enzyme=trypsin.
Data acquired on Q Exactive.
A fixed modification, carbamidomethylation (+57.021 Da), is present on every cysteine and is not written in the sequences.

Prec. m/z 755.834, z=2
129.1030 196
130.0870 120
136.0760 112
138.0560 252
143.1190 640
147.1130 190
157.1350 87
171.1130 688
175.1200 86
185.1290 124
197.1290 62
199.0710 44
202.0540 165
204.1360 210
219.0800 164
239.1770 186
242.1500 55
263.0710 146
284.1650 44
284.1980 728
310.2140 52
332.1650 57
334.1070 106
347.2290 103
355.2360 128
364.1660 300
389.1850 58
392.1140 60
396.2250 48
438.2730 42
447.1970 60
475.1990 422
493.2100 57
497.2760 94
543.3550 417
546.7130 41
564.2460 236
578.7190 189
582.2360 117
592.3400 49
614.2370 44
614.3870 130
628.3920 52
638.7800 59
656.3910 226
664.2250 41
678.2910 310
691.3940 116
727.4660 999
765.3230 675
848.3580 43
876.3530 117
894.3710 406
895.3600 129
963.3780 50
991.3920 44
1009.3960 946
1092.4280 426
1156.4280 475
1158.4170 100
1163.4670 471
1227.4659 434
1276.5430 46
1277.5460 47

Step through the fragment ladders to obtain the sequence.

The neutral mass of the precursor (m/z 755.834, 2+) is 1509.653 Da.

Series: y; read from: C-terminus; start: water plus a proton (19.018):
y1 147.1130: +128.0952 = K
y2 204.1360: +57.0230 = G
y3 364.1660: +160.0300 = C(+57.02)
y4 493.2100: +129.0440 = tentatively E
y5 564.2460: +71.0360 = A
y6 678.2910: +114.0450 = N
y7 765.3230: +87.0320 = S
y8 894.3710: +129.0480 = E
y9 1009.3960: +115.0250 = D
y10 1156.4280: +147.0320 = M(+15.99)
y11 1227.4659: +71.0379 = A
Interval from the last y ion to the full peptide (MH+): 283.19 = a gap of unknown composition

b series from the N-terminal end, starting value H+ (1.007):
b2 171.1130: +170.1057 = a gap (could be A + V, or G + L/I, in either order)
b3 284.1980: +113.0850 = L/I
b4 355.2360: +71.0380 = A

Together the steps give [170.1057 Da]LAM[+15.9949]DESNA[129.0440 Da]CGK, with each open stretch written as its mass. Mass does not tell L from I, so L stands for either.

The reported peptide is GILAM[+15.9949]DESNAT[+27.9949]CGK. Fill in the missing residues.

The gap of 170.1057 is GI, calculated 170.106.
The gap of 129.0440 is T[+27.9949], calculated 129.043.
Whole peptide: calculated 1509.644 Da, measured 1509.653.

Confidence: probable
Labelled peaks: y1 (147.1130); y2 (204.1360); y3 (364.1660); y4 (493.2100); y5 (564.2460); y6 (678.2910); y7 (765.3230); y8 (894.3710); y9 (1009.3960); y10 (1156.4280); y10^2 (578.7190); y11 (1227.4659); y11^2 (614.2370); b2 (171.1130); b3 (284.1980); b4 (355.2360); y1-H2O (129.1030); y1-NH3 (130.0870); y4-H2O (475.1990); y8-H2O (876.3530); y9-H2O (991.3920); y10-CH4SO (1092.4280); y11-CH4SO (1163.4670); y11-CH4SO^2 (582.2360); b5-CH4SO (438.2730); a2 (143.1190); internal LA-CO (157.1350); internal LA (185.1290); internal AM[+15.9949] (219.0800); internal M[+15.9949]D (263.0710); internal LAM[+15.9949] (332.1650); internal AM[+15.9949]D (334.1070); internal M[+15.9949]DE (392.1140)